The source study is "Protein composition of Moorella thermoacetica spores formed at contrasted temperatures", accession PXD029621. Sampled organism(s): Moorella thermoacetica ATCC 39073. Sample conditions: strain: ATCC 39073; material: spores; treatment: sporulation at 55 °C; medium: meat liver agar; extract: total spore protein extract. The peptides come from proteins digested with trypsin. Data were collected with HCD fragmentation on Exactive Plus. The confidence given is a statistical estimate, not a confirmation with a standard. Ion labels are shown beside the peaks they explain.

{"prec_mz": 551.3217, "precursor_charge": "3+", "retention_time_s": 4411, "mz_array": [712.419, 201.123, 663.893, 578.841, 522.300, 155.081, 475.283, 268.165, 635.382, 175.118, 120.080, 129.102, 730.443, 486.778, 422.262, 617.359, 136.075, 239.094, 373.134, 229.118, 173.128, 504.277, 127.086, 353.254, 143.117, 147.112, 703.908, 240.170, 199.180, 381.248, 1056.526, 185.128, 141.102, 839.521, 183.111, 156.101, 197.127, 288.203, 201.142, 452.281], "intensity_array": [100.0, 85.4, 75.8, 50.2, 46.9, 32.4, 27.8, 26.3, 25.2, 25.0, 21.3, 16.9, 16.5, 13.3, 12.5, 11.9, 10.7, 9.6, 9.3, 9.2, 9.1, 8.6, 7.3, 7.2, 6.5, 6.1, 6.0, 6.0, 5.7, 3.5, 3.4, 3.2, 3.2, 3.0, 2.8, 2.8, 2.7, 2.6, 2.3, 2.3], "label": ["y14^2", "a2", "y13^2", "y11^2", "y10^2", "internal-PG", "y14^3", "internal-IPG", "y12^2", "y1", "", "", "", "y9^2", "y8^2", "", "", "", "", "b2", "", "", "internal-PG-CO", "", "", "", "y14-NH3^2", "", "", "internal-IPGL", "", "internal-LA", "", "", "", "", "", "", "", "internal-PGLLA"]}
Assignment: DIPGLLAEAGLTGLRR (99%)
Modifications: none | Backbone bonds with an ion: 8 of 15 | Measured neutral mass: 1650.943 Da